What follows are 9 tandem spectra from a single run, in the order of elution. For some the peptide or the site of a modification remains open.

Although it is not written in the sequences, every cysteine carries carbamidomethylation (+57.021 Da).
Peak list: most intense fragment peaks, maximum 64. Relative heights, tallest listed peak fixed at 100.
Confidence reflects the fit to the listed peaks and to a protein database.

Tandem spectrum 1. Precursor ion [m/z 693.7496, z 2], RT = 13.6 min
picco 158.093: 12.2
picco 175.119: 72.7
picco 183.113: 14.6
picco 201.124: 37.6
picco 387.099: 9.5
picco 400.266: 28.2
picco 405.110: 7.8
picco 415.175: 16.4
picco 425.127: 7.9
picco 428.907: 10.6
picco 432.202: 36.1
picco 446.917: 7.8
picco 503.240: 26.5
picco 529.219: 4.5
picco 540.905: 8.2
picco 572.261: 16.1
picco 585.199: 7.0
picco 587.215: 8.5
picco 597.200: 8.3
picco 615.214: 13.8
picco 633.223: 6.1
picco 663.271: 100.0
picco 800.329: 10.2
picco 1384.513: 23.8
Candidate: no reliable match

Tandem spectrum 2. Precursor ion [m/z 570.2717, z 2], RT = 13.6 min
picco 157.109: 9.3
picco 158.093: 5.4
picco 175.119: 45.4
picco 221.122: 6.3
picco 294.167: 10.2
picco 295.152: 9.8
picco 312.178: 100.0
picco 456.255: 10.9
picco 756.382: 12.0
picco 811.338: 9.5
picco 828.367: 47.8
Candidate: RLGEPCDHR (confidence 0.90)
Ion assignments:
picco 157.109: 9.3 [y1-H2O+]
picco 158.093: 5.4 [y1-NH3+]
picco 175.119: 45.4 [y1+]
picco 221.122: 6.3 [unknown]
picco 294.167: 10.2 [y2-H2O+]
picco 295.152: 9.8 [y2-NH3+]
picco 312.178: 100.0 [y2+]
picco 456.255: 10.9 [b4+]
picco 756.382: 12.0 [unknown]
picco 811.338: 9.5 [b7-NH3+]
picco 828.367: 47.8 [b7+]

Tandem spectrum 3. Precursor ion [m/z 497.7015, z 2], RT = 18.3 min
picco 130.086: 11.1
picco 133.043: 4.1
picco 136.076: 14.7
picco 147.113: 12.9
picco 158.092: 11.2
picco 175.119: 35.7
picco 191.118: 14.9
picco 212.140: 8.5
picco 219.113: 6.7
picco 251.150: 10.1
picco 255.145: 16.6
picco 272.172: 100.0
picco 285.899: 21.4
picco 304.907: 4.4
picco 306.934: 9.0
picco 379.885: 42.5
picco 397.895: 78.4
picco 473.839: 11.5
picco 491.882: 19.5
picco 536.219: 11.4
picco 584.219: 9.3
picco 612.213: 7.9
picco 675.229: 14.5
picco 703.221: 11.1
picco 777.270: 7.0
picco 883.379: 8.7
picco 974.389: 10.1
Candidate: unassigned

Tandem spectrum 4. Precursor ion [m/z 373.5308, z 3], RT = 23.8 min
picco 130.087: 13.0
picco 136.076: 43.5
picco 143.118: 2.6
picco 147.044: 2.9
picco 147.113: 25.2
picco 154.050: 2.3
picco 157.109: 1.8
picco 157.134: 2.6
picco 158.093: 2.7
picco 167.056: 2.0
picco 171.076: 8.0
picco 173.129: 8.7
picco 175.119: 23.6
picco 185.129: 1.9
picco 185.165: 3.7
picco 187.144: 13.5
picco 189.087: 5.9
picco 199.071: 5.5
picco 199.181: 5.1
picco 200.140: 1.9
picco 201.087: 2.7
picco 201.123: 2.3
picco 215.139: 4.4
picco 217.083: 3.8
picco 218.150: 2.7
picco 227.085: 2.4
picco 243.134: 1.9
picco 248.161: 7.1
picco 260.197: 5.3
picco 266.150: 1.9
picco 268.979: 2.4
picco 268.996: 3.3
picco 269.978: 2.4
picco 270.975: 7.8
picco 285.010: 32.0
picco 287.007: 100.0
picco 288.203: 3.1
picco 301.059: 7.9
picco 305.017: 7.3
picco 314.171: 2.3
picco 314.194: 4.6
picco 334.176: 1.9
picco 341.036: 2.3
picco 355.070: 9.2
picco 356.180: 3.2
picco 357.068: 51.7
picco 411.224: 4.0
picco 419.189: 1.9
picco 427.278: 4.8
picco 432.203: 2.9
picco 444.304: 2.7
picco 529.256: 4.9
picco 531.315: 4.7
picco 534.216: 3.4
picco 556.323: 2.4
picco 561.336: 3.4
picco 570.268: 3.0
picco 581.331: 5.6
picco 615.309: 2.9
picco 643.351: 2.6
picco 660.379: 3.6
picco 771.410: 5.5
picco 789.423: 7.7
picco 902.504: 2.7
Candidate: ESIESEIRR (confidence 0.85); alternatively another sequence or form (confidence 0.15)
Ion assignments:
picco 130.087: 13.0 [unknown]
picco 136.076: 43.5 [unknown]
picco 143.118: 2.6 [unknown]
picco 147.044: 2.9 [unknown]
picco 147.113: 25.2 [unknown]
picco 154.050: 2.3 [unknown]
picco 157.109: 1.8 [y1-H2O+]
picco 157.134: 2.6 [unknown]
picco 158.093: 2.7 [y1-NH3+]
picco 167.056: 2.0 [unknown]
picco 171.076: 8.0 [unknown]
picco 173.129: 8.7 [unknown]
picco 175.119: 23.6 [y1+]
picco 185.129: 1.9 [unknown]
picco 185.165: 3.7 [unknown]
picco 187.144: 13.5 [unknown]
picco 189.087: 5.9 [a2+]
picco 199.071: 5.5 [b2-H2O+]
picco 199.181: 5.1 [unknown]
picco 200.140: 1.9 [unknown]
picco 201.087: 2.7 [unknown]
picco 201.123: 2.3 [unknown]
picco 215.139: 4.4 [unknown]
picco 217.083: 3.8 [b2+]
picco 218.150: 2.7 [unknown]
picco 227.085: 2.4 [unknown]
picco 243.134: 1.9 [unknown]
picco 248.161: 7.1 [unknown]
picco 260.197: 5.3 [unknown]
picco 266.150: 1.9 [unknown]
picco 268.979: 2.4 [unknown]
picco 268.996: 3.3 [unknown]
picco 269.978: 2.4 [unknown]
picco 270.975: 7.8 [unknown]
picco 285.010: 32.0 [unknown]
picco 287.007: 100.0 [unknown]
picco 288.203: 3.1 [unknown]
picco 301.059: 7.9 [unknown]
picco 305.017: 7.3 [unknown]
picco 314.171: 2.3 [unknown]
picco 314.194: 4.6 [y2-NH3+]
picco 334.176: 1.9 [unknown]
picco 341.036: 2.3 [unknown]
picco 355.070: 9.2 [unknown]
picco 356.180: 3.2 [unknown]
picco 357.068: 51.7 [unknown]
picco 411.224: 4.0 [unknown]
picco 419.189: 1.9 [unknown]
picco 427.278: 4.8 [y3-NH3+]
picco 432.203: 2.9 [unknown]
picco 444.304: 2.7 [y3+]
picco 529.256: 4.9 [unknown]
picco 531.315: 4.7 [unknown]
picco 534.216: 3.4 [unknown]
picco 556.323: 2.4 [y4-NH3+]
picco 561.336: 3.4 [unknown]
picco 570.268: 3.0 [unknown]
picco 581.331: 5.6 [unknown]
picco 615.309: 2.9 [unknown]
picco 643.351: 2.6 [y5-NH3+]
picco 660.379: 3.6 [y5+]
picco 771.410: 5.5 [y6-H2O+]
picco 789.423: 7.7 [y6+]
picco 902.504: 2.7 [y7+]

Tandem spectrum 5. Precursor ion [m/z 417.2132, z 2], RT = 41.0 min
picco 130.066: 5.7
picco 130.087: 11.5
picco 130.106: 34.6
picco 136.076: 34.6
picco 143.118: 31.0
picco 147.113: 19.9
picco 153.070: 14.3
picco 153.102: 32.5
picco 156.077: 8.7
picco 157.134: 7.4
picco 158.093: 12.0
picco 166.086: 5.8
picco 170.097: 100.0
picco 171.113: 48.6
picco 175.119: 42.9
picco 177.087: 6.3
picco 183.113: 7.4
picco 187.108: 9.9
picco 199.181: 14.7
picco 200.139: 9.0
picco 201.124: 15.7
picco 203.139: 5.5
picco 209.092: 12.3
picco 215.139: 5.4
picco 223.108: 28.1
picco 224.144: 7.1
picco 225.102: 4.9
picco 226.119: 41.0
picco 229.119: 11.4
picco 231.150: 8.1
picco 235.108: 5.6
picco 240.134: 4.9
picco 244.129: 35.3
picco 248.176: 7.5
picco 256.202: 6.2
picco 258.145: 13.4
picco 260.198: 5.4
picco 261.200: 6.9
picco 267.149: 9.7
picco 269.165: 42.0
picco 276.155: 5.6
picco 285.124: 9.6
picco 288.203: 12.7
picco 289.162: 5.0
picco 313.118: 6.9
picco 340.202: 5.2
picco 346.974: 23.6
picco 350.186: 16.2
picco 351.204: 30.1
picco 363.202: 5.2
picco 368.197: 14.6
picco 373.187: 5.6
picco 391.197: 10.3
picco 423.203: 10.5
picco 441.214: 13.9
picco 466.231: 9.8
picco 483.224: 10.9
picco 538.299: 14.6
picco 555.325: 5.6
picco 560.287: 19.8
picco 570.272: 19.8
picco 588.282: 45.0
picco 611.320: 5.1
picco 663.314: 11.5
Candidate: not identified

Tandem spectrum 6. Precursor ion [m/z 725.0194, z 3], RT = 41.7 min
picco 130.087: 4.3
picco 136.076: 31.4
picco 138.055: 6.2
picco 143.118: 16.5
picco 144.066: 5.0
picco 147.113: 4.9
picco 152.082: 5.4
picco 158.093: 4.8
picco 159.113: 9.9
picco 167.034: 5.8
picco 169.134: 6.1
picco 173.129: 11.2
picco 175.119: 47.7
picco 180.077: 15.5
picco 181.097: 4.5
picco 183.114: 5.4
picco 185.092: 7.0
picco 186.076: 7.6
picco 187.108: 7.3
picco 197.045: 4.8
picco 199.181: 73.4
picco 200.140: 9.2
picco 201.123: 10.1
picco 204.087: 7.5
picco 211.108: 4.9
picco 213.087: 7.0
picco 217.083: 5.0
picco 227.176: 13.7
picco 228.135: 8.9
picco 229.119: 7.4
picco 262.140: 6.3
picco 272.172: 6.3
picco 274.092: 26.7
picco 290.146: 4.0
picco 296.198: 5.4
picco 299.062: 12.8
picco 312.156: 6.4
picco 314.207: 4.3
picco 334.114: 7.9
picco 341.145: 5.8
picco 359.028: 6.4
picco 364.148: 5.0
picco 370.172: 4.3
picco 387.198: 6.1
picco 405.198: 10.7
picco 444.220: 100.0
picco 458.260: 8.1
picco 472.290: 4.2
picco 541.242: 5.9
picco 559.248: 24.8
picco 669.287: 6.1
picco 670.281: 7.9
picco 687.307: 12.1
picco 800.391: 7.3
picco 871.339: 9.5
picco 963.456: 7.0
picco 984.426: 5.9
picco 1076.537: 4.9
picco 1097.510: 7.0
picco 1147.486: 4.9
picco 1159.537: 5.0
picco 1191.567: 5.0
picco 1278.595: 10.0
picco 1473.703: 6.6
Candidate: no confident match

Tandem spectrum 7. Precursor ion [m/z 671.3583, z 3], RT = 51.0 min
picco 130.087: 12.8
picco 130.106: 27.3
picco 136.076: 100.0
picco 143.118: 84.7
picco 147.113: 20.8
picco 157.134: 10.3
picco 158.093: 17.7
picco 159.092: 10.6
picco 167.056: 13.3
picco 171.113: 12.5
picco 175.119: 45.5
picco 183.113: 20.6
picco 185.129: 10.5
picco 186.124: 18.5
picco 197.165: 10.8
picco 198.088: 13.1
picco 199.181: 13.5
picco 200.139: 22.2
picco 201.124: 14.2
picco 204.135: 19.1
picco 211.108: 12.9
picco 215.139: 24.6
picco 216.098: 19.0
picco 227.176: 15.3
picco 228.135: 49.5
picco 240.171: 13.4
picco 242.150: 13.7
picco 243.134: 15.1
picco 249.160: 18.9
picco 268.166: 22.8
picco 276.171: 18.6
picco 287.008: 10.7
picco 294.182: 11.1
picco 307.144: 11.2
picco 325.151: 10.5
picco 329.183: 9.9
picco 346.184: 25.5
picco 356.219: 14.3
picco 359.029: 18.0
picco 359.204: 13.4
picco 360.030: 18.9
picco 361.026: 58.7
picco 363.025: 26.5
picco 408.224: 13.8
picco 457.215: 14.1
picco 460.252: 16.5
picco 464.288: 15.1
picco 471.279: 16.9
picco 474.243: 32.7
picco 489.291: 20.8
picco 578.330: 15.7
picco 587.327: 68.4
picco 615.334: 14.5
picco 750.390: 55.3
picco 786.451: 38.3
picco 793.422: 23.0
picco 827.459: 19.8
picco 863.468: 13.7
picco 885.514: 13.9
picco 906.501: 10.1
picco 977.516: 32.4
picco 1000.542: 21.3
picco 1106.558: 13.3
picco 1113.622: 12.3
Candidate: unknown

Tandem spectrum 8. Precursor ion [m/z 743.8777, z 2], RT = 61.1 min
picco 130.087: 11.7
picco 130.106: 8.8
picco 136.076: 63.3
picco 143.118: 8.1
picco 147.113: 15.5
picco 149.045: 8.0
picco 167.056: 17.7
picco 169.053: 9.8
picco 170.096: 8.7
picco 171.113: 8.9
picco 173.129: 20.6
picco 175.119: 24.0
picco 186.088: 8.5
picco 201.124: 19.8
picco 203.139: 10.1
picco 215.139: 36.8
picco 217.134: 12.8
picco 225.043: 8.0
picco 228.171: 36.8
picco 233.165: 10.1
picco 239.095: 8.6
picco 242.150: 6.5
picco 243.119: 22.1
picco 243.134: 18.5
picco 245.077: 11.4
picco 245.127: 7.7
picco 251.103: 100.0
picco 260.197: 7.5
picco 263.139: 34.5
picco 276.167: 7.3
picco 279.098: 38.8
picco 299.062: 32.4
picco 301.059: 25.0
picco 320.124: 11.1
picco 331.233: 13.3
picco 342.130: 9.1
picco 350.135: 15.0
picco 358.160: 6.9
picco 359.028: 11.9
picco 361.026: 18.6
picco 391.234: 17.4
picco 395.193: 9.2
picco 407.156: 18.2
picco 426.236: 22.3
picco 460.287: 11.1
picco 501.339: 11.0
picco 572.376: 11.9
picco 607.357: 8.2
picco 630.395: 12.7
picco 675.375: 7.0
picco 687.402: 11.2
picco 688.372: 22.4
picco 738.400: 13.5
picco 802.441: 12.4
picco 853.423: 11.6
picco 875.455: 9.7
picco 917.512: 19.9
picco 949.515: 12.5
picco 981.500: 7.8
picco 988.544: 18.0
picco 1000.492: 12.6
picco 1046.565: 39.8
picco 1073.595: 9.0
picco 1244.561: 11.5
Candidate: (pyro)-QETVPFGDAVLATR (confidence 0.85); alternatively another sequence or form (confidence 0.15)
Ion assignments:
picco 130.087: 11.7 [unknown]
picco 130.106: 8.8 [unknown]
picco 136.076: 63.3 [unknown]
picco 143.118: 8.1 [unknown]
picco 147.113: 15.5 [unknown]
picco 149.045: 8.0 [unknown]
picco 167.056: 17.7 [unknown]
picco 169.053: 9.8 [unknown]
picco 170.096: 8.7 [unknown]
picco 171.113: 8.9 [unknown]
picco 173.129: 20.6 [unknown]
picco 175.119: 24.0 [y1+]
picco 186.088: 8.5 [unknown]
picco 201.124: 19.8 [unknown]
picco 203.139: 10.1 [unknown]
picco 215.139: 36.8 [unknown]
picco 217.134: 12.8 [unknown]
picco 225.043: 8.0 [unknown]
picco 228.171: 36.8 [unknown]
picco 233.165: 10.1 [unknown]
picco 239.095: 8.6 [unknown]
picco 242.150: 6.5 [unknown]
picco 243.119: 22.1 [unknown]
picco 243.134: 18.5 [unknown]
picco 245.077: 11.4 [unknown]
picco 245.127: 7.7 [unknown]
picco 251.103: 100.0 [unknown]
picco 260.197: 7.5 [unknown]
picco 263.139: 34.5 [unknown]
picco 276.167: 7.3 [y2+]
picco 279.098: 38.8 [unknown]
picco 299.062: 32.4 [unknown]
picco 301.059: 25.0 [unknown]
picco 320.124: 11.1 [unknown]
picco 331.233: 13.3 [unknown]
picco 342.130: 9.1 [b3+]
picco 350.135: 15.0 [unknown]
picco 358.160: 6.9 [unknown]
picco 359.028: 11.9 [unknown]
picco 361.026: 18.6 [unknown]
picco 391.234: 17.4 [unknown]
picco 395.193: 9.2 [unknown]
picco 407.156: 18.2 [unknown]
picco 426.236: 22.3 [unknown]
picco 460.287: 11.1 [y4+]
picco 501.339: 11.0 [unknown]
picco 572.376: 11.9 [unknown]
picco 607.357: 8.2 [unknown]
picco 630.395: 12.7 [y6+]
picco 675.375: 7.0 [unknown]
picco 687.402: 11.2 [unknown]
picco 688.372: 22.4 [y13++]
picco 738.400: 13.5 [unknown]
picco 802.441: 12.4 [y8+]
picco 853.423: 11.6 [unknown]
picco 875.455: 9.7 [unknown]
picco 917.512: 19.9 [unknown]
picco 949.515: 12.5 [y9+]
picco 981.500: 7.8 [unknown]
picco 988.544: 18.0 [unknown]
picco 1000.492: 12.6 [unknown]
picco 1046.565: 39.8 [y10+]
picco 1073.595: 9.0 [unknown]
picco 1244.561: 11.5 [unknown]
Probable co-eluting peptide: DYAGVFM(ox)DAGLALK, charge 2, m/z 743.87; its peaks: y1+ 147.113, y2+ 260.197, b2+ 279.098, y3+ 331.233, b3+ 350.135, b4+ 407.156, y5+ 501.339, y6+ 572.376, y7+ 687.402

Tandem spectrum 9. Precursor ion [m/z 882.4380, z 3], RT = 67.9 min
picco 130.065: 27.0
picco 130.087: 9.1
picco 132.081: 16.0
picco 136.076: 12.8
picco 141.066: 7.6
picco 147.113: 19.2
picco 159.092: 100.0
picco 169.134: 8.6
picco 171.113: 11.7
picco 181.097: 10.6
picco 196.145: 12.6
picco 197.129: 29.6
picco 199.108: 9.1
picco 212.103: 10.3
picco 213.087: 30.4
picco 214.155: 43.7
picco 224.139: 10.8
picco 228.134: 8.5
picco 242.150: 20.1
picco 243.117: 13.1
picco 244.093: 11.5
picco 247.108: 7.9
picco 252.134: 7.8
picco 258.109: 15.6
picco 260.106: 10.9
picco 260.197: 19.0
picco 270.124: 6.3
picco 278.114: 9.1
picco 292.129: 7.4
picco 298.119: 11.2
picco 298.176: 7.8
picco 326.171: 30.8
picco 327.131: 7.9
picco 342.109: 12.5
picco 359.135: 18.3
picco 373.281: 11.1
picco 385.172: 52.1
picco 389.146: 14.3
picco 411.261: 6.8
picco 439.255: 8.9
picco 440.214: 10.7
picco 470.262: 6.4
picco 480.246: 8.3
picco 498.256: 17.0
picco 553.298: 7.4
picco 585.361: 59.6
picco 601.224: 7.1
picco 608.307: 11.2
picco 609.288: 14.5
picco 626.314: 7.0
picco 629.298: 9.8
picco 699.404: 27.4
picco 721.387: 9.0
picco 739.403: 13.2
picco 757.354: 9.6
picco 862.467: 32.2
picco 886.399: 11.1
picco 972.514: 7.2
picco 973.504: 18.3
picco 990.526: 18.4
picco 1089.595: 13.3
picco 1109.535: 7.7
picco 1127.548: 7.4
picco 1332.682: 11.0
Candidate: QLPTADLMQEWGDAVQYNPDIIK (confidence 0.99)
Ion assignments:
picco 130.065: 27.0 [unknown]
picco 130.087: 9.1 [y1-NH3+]
picco 132.081: 16.0 [unknown]
picco 136.076: 12.8 [immonium Y]
picco 141.066: 7.6 [unknown]
picco 147.113: 19.2 [y1+]
picco 159.092: 100.0 [immonium W]
picco 169.134: 8.6 [unknown]
picco 171.113: 11.7 [int. AV]
picco 181.097: 10.6 [int. PT-H2O]
picco 196.145: 12.6 [unknown]
picco 197.129: 29.6 [unknown]
picco 199.108: 9.1 [int. PT]
picco 212.103: 10.3 [int. NP]
picco 213.087: 30.4 [int. PD]
picco 214.155: 43.7 [a2+]
picco 224.139: 10.8 [b2-H2O+]
picco 228.134: 8.5 [int. VQ]
picco 242.150: 20.1 [b2+]
picco 243.117: 13.1 [unknown]
picco 244.093: 11.5 [int. GDA]
picco 247.108: 7.9 [unknown]
picco 252.134: 7.8 [unknown]
picco 258.109: 15.6 [int. QE]
picco 260.106: 10.9 [int. MQ]
picco 260.197: 19.0 [y2+]
picco 270.124: 6.3 [unknown]
picco 278.114: 9.1 [int. YN]
picco 292.129: 7.4 [int. QY]
picco 298.119: 11.2 [unknown]
picco 298.176: 7.8 [unknown]
picco 326.171: 30.8 [int. PDI]
picco 327.131: 7.9 [int. NPD]
picco 342.109: 12.5 [unknown]
picco 359.135: 18.3 [int. WGD]
picco 373.281: 11.1 [y3+]
picco 385.172: 52.1 [int. PTAD]
picco 389.146: 14.3 [int. MQE]
picco 411.261: 6.8 [unknown]
picco 439.255: 8.9 [int. PDII]
picco 440.214: 10.7 [int. NPDI]
picco 470.262: 6.4 [unknown]
picco 480.246: 8.3 [unknown]
picco 498.256: 17.0 [int. PTADL]
picco 553.298: 7.4 [unknown]
picco 585.361: 59.6 [y5+]
picco 601.224: 7.1 [unknown]
picco 608.307: 11.2 [b6-H2O+]
picco 609.288: 14.5 [b6-NH3+]
picco 626.314: 7.0 [b6+]
picco 629.298: 9.8 [int. PTADLM]
picco 699.404: 27.4 [y6+]
picco 721.387: 9.0 [b7-H2O+]
picco 739.403: 13.2 [b7+]
picco 757.354: 9.6 [unknown]
picco 862.467: 32.2 [y7+]
picco 886.399: 11.1 [unknown]
picco 972.514: 7.2 [y8-H2O+]
picco 973.504: 18.3 [y8-NH3+]
picco 990.526: 18.4 [y8+]
picco 1089.595: 13.3 [y9+]
picco 1109.535: 7.7 [b10-H2O+]
picco 1127.548: 7.4 [b10+]
picco 1332.682: 11.0 [y12+]

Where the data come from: Organism: Equus caballus. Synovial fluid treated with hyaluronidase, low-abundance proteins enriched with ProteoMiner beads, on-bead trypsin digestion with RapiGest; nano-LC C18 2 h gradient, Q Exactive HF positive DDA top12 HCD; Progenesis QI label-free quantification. Experimental condition: material: synovial fluid; health: healthy; collection: post mortem, abattoir; extract: ProteoMiner low-abundance protein enrichment, on-bead tryptic digest. Proteins were cut into peptides with trypsin.